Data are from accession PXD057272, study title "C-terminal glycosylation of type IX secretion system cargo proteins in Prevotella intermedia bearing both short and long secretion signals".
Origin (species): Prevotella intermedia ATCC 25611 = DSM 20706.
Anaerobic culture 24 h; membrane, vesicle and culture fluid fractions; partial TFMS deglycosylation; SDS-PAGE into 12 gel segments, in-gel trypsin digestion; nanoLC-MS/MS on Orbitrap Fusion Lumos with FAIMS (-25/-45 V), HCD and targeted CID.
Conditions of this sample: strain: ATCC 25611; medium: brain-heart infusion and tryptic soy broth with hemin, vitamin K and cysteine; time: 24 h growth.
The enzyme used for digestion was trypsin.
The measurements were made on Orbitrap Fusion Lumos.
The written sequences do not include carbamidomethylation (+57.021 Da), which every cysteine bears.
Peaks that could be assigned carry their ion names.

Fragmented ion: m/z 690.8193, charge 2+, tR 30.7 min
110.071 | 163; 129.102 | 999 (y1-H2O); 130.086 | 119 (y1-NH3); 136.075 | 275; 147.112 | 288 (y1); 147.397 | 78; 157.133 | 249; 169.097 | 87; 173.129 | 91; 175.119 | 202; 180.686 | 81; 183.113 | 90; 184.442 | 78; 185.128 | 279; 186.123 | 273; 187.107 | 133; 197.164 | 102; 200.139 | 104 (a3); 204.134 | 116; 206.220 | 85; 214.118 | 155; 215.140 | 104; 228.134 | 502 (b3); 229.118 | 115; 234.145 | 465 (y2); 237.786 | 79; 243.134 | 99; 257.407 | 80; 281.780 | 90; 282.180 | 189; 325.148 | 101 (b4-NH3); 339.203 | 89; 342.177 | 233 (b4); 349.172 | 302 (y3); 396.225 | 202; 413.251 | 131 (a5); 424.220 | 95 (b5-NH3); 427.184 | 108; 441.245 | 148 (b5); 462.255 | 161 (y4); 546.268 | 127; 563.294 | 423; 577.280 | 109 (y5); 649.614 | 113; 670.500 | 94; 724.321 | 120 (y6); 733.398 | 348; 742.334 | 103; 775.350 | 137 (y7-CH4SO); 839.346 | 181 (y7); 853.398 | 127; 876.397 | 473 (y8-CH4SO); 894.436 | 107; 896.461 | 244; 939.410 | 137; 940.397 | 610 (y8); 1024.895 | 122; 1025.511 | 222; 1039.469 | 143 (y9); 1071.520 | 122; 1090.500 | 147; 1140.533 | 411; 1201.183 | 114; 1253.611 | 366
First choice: GGLNVTDM[+15.9949]N[+0.9840]LDSK (99%)
Mods: oxidation on M8 and deamidation on N9
Formula: C55H93N15O24S
Monoisotopic mass: 1379.6239 Da
Explained intensity: 44%
From protein: Uncharacterized protein (CTM62_04450, A0A2D3M3Q3)
Location: 31-43